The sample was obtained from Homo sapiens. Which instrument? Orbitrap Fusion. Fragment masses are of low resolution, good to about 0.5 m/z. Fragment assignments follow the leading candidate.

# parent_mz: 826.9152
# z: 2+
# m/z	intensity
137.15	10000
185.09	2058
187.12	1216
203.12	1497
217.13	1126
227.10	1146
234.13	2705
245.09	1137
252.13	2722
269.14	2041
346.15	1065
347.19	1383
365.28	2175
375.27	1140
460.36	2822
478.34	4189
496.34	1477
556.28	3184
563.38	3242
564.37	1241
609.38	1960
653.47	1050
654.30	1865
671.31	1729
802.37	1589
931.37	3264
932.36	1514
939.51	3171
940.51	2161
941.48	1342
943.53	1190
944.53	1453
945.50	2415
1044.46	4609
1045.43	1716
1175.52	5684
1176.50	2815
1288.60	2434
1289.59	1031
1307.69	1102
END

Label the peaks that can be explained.
269.14 = y_2 +NK[Label:13C(6)15N(2)], 556.28 = y_5 +GTE, 671.31 = y_6 +D, 802.37 = y_7 +M, 931.37 = y_8 +E, 1044.46 = y_9 +I, 1175.52 = y_10 +M, 1288.60 = y_11 +L, 365.28 = b_3 +IDK[Label:13C(6)15N(2)], 478.34 = b_4 +L, 609.38 = b_5 +M, 137.15 = y_1-H2O, 252.13 = y_2-NH3, 654.30 = y_6-NH3, 347.19 = b_3-H2O, 460.36 = b_4-H2O, 932.36 = y_8 iso1, 1045.43 = y_9 iso1, 1176.50 = y_10 iso1, 1289.59 = y_11 iso1

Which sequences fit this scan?
IDK[Label:13C(6)15N(2)]LMIEMDGTENK[Label:13C(6)15N(2)] (almost certain)

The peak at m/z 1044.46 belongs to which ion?
The signal at m/z 1044.46 is annotated y_9: the last 9 residues (IEMDGTENK), charge 1+.

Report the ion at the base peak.
m/z 137.15: y_1-H2O, the last residue (K), charge 1+ after loss of water.

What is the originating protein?
Alpha-enolase (ENO1, P06733), residues 90 to 103.

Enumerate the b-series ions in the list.
b3, b4 and b5.